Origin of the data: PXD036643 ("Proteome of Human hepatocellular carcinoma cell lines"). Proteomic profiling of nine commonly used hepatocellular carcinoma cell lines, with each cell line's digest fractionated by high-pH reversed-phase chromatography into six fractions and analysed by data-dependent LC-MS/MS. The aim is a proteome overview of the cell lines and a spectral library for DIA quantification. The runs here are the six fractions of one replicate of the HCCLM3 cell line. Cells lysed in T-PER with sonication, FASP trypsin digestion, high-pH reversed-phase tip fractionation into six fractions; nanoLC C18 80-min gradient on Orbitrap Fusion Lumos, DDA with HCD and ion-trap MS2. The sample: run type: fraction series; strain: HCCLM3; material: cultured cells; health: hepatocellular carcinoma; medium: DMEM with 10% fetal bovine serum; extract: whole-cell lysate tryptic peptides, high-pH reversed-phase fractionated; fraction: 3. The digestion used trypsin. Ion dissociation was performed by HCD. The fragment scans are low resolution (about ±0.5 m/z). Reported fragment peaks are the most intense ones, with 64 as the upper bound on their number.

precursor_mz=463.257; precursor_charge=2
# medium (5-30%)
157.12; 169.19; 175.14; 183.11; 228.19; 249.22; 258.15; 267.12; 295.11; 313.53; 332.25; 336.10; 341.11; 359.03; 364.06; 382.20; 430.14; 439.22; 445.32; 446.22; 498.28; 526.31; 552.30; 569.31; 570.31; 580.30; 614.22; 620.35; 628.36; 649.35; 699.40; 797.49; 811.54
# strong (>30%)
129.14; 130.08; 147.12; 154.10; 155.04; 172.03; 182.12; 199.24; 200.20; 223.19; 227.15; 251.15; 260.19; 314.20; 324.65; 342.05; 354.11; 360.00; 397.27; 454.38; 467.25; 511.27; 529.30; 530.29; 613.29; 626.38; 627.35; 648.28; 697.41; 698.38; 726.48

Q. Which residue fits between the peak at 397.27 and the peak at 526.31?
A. The difference is 129.04, which corresponds to glutamate (E), residue mass 129.04.

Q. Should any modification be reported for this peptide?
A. None.

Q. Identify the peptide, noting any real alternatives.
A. QALSEHLK
Estimated probability: 99%
Other candidates: none

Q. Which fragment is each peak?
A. y1-H2O at 129.14, y1 at 147.12, a2 at 172.03, b2-H2O at 182.12, y2 at 260.19, b3-H2O at 295.11, b4-H2O at 382.20, y3 at 397.27, precursor-H2O^2 at 454.38, b5-H2O at 511.27, y4 at 526.31, b5 at 529.30, y5 at 613.29, y5 M+1 at 614.22, b6-H2O at 648.28, y6 at 726.48, y7 at 797.49

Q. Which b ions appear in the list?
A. b5.